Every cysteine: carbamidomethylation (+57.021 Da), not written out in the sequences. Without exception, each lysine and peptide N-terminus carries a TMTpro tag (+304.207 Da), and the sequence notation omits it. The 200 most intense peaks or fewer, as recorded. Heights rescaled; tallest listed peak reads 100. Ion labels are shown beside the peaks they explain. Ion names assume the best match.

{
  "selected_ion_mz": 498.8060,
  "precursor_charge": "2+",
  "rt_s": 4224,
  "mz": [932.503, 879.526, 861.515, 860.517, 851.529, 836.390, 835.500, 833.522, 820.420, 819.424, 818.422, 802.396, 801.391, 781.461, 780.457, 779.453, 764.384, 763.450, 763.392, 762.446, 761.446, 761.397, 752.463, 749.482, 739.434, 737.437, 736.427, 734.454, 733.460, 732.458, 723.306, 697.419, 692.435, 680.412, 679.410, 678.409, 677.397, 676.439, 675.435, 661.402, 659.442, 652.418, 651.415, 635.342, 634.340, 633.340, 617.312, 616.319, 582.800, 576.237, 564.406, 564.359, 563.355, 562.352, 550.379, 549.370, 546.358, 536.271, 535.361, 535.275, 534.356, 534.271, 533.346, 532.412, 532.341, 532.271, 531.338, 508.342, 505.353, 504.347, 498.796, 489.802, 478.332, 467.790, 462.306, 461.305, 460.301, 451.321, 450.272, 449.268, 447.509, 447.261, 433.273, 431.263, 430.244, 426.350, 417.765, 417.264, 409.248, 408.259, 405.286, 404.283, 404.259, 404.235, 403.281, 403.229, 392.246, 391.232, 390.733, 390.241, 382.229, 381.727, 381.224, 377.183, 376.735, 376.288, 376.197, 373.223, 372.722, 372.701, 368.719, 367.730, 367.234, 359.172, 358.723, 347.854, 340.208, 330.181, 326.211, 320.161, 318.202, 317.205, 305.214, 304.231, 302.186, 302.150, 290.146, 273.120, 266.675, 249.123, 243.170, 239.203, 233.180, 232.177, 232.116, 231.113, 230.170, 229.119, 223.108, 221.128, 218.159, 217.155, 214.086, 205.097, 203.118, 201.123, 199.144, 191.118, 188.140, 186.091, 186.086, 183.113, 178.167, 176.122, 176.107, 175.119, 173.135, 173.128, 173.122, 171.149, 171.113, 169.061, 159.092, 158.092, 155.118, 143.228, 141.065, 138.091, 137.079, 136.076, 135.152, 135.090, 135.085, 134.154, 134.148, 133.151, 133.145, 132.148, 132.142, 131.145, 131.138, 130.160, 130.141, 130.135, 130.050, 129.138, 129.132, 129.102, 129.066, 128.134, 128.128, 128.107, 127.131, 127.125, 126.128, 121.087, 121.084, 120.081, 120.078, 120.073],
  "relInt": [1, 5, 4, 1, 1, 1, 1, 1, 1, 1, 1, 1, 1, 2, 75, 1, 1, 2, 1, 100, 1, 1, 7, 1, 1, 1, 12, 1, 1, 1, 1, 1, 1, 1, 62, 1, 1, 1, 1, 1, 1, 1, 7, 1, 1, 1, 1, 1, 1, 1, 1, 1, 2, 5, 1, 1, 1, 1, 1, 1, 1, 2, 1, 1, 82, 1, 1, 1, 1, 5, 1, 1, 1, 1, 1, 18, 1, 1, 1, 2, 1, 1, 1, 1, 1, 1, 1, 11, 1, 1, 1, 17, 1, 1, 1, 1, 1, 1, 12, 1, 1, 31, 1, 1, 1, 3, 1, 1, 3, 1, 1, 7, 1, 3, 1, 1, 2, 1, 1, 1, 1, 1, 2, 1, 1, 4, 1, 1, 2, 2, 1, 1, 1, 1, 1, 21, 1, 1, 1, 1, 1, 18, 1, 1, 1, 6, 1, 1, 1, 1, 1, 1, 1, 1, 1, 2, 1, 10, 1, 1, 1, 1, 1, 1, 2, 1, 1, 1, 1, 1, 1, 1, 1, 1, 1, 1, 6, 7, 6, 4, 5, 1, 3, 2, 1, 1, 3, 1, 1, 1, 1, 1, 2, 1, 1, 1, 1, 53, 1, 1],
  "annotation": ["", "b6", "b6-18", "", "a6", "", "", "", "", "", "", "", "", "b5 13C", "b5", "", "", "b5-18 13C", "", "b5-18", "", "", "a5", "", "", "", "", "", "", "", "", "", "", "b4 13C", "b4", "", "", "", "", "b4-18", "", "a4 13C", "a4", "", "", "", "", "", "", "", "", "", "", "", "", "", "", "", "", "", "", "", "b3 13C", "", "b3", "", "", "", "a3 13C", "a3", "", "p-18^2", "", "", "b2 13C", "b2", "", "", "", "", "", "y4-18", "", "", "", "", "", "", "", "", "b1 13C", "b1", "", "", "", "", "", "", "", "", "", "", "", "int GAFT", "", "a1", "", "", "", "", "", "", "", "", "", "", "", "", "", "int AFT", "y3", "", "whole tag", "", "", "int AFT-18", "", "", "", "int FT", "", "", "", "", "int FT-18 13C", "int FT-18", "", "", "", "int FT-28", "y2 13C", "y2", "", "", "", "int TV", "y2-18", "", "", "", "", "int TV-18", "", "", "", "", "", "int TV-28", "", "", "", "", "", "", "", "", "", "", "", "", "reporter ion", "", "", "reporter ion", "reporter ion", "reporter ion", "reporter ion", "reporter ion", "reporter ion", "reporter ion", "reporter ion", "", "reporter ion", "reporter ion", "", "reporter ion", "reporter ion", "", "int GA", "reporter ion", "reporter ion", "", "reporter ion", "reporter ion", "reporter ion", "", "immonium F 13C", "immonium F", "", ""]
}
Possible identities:
* VGAFTVV 0.99
Elemental formula: C41[13C]7H78N8[15N]2O12 | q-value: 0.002 | Protein match: Aspartate aminotransferase, mitochondrial (Got2, P05202) | Termini: one end was not made by the enzyme

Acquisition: Sample organism: Mus musculus. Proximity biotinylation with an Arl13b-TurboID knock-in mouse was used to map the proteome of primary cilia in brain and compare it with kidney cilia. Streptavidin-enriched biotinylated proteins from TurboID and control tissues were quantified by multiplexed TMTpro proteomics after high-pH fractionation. The sample: extract: streptavidin-enriched biotinylated proteins; fraction: fraction 8. The proteins had been digested by trypsin. The fragmentation method was HCD.